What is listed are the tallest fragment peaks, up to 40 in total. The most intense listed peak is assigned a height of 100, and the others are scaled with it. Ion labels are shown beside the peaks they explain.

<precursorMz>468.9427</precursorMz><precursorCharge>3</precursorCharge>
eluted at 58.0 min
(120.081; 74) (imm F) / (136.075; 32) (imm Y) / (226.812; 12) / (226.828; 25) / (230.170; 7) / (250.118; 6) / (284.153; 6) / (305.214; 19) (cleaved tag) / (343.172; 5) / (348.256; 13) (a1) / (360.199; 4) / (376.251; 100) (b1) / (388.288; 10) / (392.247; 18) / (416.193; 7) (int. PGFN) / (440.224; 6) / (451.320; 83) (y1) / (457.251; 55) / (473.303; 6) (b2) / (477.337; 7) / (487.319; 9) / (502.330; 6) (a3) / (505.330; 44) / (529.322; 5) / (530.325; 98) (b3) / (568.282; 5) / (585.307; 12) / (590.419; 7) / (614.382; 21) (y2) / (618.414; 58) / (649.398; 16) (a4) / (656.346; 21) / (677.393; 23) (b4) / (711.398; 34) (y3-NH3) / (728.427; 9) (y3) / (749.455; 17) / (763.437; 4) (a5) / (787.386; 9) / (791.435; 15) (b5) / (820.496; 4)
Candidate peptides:
* [TMTpro]-APGFNYK[TMTpro] 0.99
Modified residues: a TMTpro tag on the N-terminus and a TMTpro tag on K7; Chemical formula: C54[13C]14H103N11[15N]4O16; Precursor mass error: +0.3 ppm; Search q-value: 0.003; From protein: Uncharacterized conserved (Bd1075, Q6MNZ7); Protein positions: 231-237; Species: Bdellovibrio bacteriovorus; Order not fixed by the main ion series: none

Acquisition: Organism of origin: Bdellovibrio bacteriovorus HD100. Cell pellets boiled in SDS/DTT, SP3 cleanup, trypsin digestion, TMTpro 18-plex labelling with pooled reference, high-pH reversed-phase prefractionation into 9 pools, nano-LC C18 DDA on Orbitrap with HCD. Experimental condition: strain: HD100 and K-12 MG1655; material: cell pellet; genotype: wild type; medium: Ca/HEPES buffer. The peptides come from proteins digested with trypsin. Spectrometer: Orbitrap Fusion Lumos.